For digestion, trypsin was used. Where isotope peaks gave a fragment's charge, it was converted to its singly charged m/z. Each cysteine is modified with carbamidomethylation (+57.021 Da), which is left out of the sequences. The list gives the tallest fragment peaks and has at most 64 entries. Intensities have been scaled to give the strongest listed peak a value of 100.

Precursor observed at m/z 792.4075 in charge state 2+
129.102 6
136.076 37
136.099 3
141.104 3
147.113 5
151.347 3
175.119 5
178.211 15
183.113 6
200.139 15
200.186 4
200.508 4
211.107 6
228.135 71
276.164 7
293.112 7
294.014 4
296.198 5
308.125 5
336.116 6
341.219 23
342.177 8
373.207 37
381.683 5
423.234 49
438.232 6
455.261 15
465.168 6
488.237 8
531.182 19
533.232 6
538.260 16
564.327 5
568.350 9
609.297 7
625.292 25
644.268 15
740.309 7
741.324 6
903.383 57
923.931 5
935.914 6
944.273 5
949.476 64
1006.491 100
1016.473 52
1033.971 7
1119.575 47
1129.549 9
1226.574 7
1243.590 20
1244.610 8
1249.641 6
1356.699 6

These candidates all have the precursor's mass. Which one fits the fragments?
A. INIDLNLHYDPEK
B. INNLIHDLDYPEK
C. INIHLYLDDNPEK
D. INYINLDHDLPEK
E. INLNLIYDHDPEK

E, that is, INLNLIYDHDPEK. Matching the b and y ions to the spectrum gives 7 for A, 9 for B, 6 for C, 4 for D and 14 for E.

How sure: 99%
Fragment matches: 129.102 is y1-H2O | 136.076 is imm Y | 147.113 is y1 | 200.139 is a2 | 211.107 is b2-NH3 | 228.135 is b2 | 341.219 is b3 | 342.177 is internal NLN | 373.207 is y3 | 438.232 is b4-NH3 | 455.261 is b4 | 488.237 is y4 | 531.182 is internal YDHD | 568.350 is b5 | 625.292 is y5 | 740.309 is y6 | 903.383 is y7 | 1016.473 is y8 | 1129.549 is y9 | 1226.574 is y10-NH3 | 1243.590 is y10 | 1356.699 is y11